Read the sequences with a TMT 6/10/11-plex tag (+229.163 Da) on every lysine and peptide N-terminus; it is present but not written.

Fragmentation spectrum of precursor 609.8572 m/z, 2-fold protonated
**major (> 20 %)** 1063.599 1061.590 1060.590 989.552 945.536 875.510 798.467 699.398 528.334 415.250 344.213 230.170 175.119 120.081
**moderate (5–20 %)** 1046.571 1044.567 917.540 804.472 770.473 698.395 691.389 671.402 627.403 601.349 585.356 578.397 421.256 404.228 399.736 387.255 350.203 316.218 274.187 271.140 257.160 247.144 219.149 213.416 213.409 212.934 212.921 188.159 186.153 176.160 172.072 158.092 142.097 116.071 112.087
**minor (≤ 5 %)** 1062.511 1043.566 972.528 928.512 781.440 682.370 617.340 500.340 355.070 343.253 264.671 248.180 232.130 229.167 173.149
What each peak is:
mz,ion
175.119,y1 +R
274.187,y2 +V
421.256,y3 +F
691.389,y6 +GNV
804.472,y7 +L
875.510,y8 +A
344.213,b1 +N
415.250,b2 +A
528.334,b3 +L
585.356,b4 +G
699.398,b5 +N
798.467,b6 +V
945.536,b7 +F
158.092,y1-NH3
257.160,y2-NH3
404.228,y3-NH3
617.340,y5-NH3
682.370,b5-NH3
781.440,b6-NH3
928.512,b7-NH3
316.218,a1
387.255,a2
500.340,a3
671.402,a5
770.473,a6
917.540,a7
601.349,p-NH3++
172.072,int(GN)
219.149,int(VF-CO)
247.144,int(VF)
271.140,int(GNV)
112.087,imm R-NH3
120.081,imm F
230.170,whole tag
Top candidate: NALGNVFVR
Certainty: very high, 99%
Alternative assignments: none in contention
Mods: only the fixed ones
Formula: C52[13C]4H92N15[15N]O14
Mass error: -7.0 ppm
Share of listed intensity explained: 67%
Bonds covered: 8 of 8
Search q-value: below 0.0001
Protein match: Enoyl-CoA hydratase domain containing 2 (ECHDC2, A0A5F5PY93)
Protein positions: 58-66
Residues whose order the peaks leave open: none

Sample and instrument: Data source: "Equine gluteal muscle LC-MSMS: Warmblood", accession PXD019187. Derived from Equus caballus. Experimental condition: strain: Warmblood; material: gluteus medius muscle; mixed groups: myofibrillar myopathy and control horses in one TMT10 set; extract: RIPA buffer protein extract, tryptic peptides. Protease for the digest: trypsin. Instrument = Q Exactive HF.